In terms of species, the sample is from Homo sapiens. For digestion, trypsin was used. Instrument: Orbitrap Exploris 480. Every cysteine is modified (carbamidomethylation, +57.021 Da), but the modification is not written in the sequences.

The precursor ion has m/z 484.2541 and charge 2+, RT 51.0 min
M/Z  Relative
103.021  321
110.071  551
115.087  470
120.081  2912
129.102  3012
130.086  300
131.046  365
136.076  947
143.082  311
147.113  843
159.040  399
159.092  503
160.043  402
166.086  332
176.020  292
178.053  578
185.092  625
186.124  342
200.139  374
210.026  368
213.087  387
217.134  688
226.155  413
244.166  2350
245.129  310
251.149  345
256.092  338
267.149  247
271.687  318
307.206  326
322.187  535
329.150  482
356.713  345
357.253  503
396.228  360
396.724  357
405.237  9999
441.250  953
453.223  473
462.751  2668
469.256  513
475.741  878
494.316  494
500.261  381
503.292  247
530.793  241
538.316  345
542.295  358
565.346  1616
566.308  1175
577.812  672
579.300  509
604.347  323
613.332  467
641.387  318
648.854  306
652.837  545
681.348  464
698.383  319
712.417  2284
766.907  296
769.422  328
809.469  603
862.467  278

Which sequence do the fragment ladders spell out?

The precursor at m/z 484.2541 with charge 2+ has a neutral mass of 966.494 Da.

y series, read from the C-terminus, beginning at water plus a proton (19.018):
y1 147.113: +128.095 = K
y2 244.166: +97.053 = P
y3 357.253: +113.087 = L/I
y5 565.346: +208.093 = possibly A + H (order not shown)
y6 712.417: +147.071 = F
y7 809.469: +97.052 = P
Whole peptide (MH+) minus the last y ion: 158.03 = D with the terminal +43.01

b series, read from the N-terminus, starting from a proton (1.007):
b1 159.040: +158.033 = D with the terminal +43.01
b2 256.092: +97.052 = P

Together the steps give [Carbamyl]-DPF(208.093 Da)LPK, with each open stretch written as its mass. L is written for L/I.

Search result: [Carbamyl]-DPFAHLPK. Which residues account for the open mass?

208.093 = AH (calculated 208.096)
Total: 966.492 Da calculated, 966.494 Da from the precursor.

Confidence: fairly high, 85%
Interpreted peaks:
147.113,y1+
244.166,y2+
357.253,y3+
565.346,y5+
712.417,y6+
356.713,y6++
809.469,y7+
405.237,y7++
159.040,b1+
256.092,b2+
129.102,y1-H2O+
130.086,y1-NH3+
226.155,y2-H2O+
396.724,y7-NH3++
131.046,a1+
475.741,prec-NH3++
217.134,int(PF-CO)
245.129,int(PF)
251.149,int(HL)
322.187,int(AHL)
453.223,int(PFAH)
469.256,int(FAHL)
566.308,int(PFAHL)
110.071,imm. H
120.081,imm. F